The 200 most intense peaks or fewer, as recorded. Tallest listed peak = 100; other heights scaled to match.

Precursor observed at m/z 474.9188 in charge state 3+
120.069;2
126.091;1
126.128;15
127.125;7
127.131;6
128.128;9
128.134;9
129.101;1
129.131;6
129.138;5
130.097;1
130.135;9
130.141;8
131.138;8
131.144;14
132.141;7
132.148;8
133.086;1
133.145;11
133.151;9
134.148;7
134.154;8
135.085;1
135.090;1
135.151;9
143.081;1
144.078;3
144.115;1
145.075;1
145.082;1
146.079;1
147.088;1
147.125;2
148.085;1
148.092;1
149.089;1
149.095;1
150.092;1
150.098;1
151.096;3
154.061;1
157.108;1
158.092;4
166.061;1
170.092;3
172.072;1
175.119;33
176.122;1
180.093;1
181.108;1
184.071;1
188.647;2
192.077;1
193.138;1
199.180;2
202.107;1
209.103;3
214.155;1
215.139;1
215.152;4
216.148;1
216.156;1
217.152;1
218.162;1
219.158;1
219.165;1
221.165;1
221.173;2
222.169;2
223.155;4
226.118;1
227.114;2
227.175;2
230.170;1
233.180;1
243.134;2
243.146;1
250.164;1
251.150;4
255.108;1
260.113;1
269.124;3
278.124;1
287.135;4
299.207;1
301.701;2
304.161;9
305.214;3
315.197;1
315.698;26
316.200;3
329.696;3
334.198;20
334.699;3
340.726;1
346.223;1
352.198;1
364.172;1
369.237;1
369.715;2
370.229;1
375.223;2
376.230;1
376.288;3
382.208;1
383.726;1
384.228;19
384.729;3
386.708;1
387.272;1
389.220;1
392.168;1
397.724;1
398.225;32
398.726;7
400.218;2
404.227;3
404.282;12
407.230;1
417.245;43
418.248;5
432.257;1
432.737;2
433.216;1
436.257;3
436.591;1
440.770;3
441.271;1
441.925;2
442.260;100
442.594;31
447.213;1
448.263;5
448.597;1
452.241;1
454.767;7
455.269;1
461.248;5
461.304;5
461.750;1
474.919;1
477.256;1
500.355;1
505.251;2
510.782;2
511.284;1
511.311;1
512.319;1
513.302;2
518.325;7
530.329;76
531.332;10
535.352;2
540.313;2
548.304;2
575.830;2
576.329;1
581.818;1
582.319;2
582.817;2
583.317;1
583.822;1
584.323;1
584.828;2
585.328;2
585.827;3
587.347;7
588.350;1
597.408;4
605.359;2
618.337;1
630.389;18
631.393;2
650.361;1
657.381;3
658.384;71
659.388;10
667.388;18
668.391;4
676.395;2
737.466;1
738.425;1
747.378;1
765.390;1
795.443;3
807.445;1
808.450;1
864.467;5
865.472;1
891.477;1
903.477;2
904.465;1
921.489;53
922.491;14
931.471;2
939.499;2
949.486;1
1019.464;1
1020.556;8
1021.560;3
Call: [TMTpro]-VGGS[Phospho]AHLLER, 99%
Molecular formula: C52[13C]7H101N16[15N]2O20P; Calculated mass: 1421.7353 Da; Precursor mass error: -0.5 ppm; Intensity explained: 77%; Cleavages seen: 9 of 9; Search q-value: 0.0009; Protein: Formin-2 (FMN2, Q9NZ56); Protein positions: 496-505; Precursor neutral mass: 1421.735 Da; Order not shown by the fragments: none
Explained peaks:
126.128  reporter ion
127.125  reporter ion
127.131  reporter ion
128.128  reporter ion
128.134  reporter ion
129.131  reporter ion
129.138  reporter ion
130.135  reporter ion
130.141  reporter ion
131.138  reporter ion
131.144  reporter ion
132.141  reporter ion
132.148  reporter ion
133.145  reporter ion
133.151  reporter ion
134.148  reporter ion
134.154  reporter ion
135.151  reporter ion
157.108  y1-18
158.092  y1-17
175.119  y1
176.122  y1 13C
181.108  AH-28 internal
199.180  LL-28 internal
209.103  AH internal
215.139  LE-28 internal
223.155  HL-28 internal
227.175  LL internal
243.134  LE internal
251.150  HL internal
287.135  y2-17
304.161  y2
305.214  intact tag
334.198  y5^2+
334.699  y5^2+ 13C
369.715  y6^2+
376.288  a1
398.225  b6-98^2+
398.726  b6-98^2+ 13C
400.218  y3-17
404.227  y7-98^2+
404.282  b1
417.245  y3
418.248  y3 13C
432.737  y8-98^2+
442.260  prec-98^3+
442.594  prec-98^3+ 13C
447.213  b6^2+
454.767  b7-98^2+
455.269  b7-98^2+ 13C
461.248  y9-98^2+
461.304  b2
461.750  y9-98^2+ 13C
474.919  prec^3+
511.311  b8-98^2+
512.319  y4-18
513.302  y4-17
518.325  b3
530.329  y4
531.332  y4 13C
575.830  b9-98^2+
576.329  b9-98^2+ 13C
587.347  b4-98
588.350  b4-98 13C
650.361  y5-17
658.384  b5-98
659.388  b5-98 13C
667.388  y5
668.391  y5 13C
738.425  y6
795.443  b6-98
807.445  y7-98
808.450  y7-98 13C
864.467  y8-98
865.472  y8-98 13C
921.489  y9-98
922.491  y9-98 13C
1019.464  y9

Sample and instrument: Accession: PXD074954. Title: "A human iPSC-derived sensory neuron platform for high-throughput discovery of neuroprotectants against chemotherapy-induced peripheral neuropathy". Organism(s): Homo sapiens. Recorded for this sample: run type: fraction series; extract: Fe-NTA phosphopeptide enrichment; fraction: 2. Proteins were subjected to digestion with trypsin. Fragmentation: HCD; instrument: Orbitrap Ascend.